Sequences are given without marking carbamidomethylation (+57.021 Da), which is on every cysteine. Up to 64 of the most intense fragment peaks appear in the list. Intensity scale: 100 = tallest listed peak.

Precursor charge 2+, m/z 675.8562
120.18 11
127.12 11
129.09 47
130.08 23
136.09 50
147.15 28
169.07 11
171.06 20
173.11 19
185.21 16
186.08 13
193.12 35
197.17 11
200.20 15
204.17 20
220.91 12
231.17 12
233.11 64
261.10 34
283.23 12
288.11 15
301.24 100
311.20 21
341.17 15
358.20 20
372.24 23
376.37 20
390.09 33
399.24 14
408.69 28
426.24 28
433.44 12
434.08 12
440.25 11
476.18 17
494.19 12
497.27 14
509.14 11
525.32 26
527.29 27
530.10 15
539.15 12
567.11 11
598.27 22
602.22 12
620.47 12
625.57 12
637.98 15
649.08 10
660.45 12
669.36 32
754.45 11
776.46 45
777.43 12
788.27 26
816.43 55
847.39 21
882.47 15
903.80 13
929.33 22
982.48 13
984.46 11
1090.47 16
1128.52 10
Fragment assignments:
  120.18 imm(F)
  129.09 y(1)-H2O
  147.15 y(1)
  204.17 y(2)
  233.11 a(2)
  261.10 b(2)
  283.23 y(3)-H2O
  301.24 y(3)
  358.20 b(3)-H2O
  372.24 y(4)
  376.37 b(3)
  476.18 a(4)
  620.47 y(6)
  776.46 y(8)
  777.43 y(8) 13C
  847.39 y(9)
  1090.47 y(11)
Call: LFDQAGVTFAPGK, high, 99%
Calculated monoisotopic mass: 1349.6980 Da; Matched intensity: 37%; Neutral mass: 1349.698 Da; Stretches of unproven order: L1-F2, G6-V7, T8-F9

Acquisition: The sample comes from Mycolicibacterium smegmatis. Recorded for this sample: material: whole cells; medium: Middlebrook 7H9; time: mid-exponential phase (OD600 0.8); genotype: nagA deletion mutant. Peptides were produced with trypsin as the protease. For these measurements the instrument was Orbitrap Fusion. Fragment tolerance: 0.5 m/z.